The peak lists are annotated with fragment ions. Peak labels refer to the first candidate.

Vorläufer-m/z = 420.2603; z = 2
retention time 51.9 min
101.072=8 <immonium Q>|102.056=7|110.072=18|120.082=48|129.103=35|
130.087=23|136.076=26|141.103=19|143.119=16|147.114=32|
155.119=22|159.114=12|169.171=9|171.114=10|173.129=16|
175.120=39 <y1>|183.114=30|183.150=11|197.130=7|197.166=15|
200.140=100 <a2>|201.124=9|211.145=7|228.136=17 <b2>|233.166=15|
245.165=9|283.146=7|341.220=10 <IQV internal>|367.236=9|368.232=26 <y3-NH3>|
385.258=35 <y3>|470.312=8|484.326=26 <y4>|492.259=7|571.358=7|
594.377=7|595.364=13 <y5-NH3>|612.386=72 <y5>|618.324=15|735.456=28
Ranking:
  NIQVPIR, probability 99%
Error: +4.2 ppm | Explained intensity: 42% | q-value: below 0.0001 | Source protein: AB hydrolase-1 domain-containing protein (CAALFM_C200740CA, Q5AD17) | Taxon: Candida albicans | Stretches of unproven order: N1-I2, P5-I6

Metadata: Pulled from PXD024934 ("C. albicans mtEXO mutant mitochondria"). Sample: Candida albicans. Sample conditions: material: isolated mitochondria; extract: FASP trypsin digest. Protease: trypsin. Acquisition details: instrument LTQ Orbitrap Elite, fragmentation HCD.